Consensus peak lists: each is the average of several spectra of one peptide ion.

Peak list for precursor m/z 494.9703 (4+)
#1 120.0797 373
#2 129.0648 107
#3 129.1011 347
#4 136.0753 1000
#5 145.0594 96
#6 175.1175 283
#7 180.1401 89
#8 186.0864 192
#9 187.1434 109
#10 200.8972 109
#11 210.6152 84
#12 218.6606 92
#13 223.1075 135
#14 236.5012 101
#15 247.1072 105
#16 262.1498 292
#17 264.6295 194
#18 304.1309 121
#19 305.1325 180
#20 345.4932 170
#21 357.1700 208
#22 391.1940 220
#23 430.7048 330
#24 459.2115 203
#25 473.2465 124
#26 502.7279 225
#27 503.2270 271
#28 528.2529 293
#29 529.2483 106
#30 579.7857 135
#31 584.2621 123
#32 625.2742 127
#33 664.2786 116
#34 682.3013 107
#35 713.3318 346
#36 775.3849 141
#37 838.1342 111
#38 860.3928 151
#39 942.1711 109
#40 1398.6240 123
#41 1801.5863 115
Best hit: GQHGTGSGQYSGFGQHESR - confident, 99%
Elemental formula: C81H117N29O30 | Calculated mass: 1975.8521 Da | Bond coverage: 12 of 18 | Order not fixed by the main ion series: G1-Q2, H3-S7, G14-Q15
Fragment assignments: 175.1175 (y1); 262.1498 (y2); 391.1940 (y3); 528.2529 (y4); 264.6295 (y4++); 713.3318 (y6); 357.1700 (y6++); 860.3928 (y7); 430.7048 (y7++); 459.2115 (y8++); 502.7279 (y9++); 584.2621 (y10++); 186.0864 (b2); 625.2742 (b7); 682.3013 (b8); 305.1325 (b3-H2O); 304.1309 (b7-H2O++); 664.2786 (b8-H2O); 145.0594 (int. GS); 120.0797 (immonium F); 136.0753 (immonium Y); 503.2270 (y9++ isotope); 529.2483 (y4 isotope)

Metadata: The origin of the sample is Homo sapiens. Fragmented by HCD.